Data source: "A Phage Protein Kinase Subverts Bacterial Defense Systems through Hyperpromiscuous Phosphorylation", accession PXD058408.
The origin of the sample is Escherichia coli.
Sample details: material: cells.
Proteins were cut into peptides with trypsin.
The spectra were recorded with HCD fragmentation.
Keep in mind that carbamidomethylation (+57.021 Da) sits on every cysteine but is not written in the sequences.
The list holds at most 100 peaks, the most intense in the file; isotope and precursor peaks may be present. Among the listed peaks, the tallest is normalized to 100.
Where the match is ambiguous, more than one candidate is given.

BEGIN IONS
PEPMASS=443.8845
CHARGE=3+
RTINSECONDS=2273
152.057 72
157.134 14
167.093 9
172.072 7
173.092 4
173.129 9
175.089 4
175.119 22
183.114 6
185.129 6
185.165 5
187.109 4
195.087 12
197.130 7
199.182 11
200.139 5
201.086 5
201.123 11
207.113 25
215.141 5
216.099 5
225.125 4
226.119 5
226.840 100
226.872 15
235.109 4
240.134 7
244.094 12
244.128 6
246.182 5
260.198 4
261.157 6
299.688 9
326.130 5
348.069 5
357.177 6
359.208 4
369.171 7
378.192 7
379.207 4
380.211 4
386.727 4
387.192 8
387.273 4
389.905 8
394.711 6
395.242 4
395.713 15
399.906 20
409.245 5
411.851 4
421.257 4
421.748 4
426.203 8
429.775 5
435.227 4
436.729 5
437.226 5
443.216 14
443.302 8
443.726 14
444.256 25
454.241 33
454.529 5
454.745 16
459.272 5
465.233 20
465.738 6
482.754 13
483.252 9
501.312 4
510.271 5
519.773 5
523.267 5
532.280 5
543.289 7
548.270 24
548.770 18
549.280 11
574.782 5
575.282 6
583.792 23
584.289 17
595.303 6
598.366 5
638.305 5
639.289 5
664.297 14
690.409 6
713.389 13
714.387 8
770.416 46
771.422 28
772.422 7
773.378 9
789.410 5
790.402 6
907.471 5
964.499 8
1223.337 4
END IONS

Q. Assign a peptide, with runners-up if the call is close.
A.
#1 YAMGHGGLRPEAA (99%)

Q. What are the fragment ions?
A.
207.113 → a(2)
235.109 → b(2)
326.130 → int. MGH
369.171 → y(4)-H2O
387.192 → y(4)
454.241 → y(9)^2+
454.745 → y(9)^2+ isotope
482.754 → y(10)^2+
483.252 → y(10)^2+ isotope
543.289 → y(5)
548.270 → y(11)^2+
548.770 → y(11)^2+ isotope
574.782 → y(12)-H2O^2+
575.282 → y(12)-NH3^2+
583.792 → y(12)^2+
584.289 → y(12)^2+ isotope
713.389 → y(7)
714.387 → y(7) isotope
770.416 → y(8)
771.422 → y(8) isotope
772.422 → y(8) 2nd isotope
907.471 → y(9)
964.499 → y(10)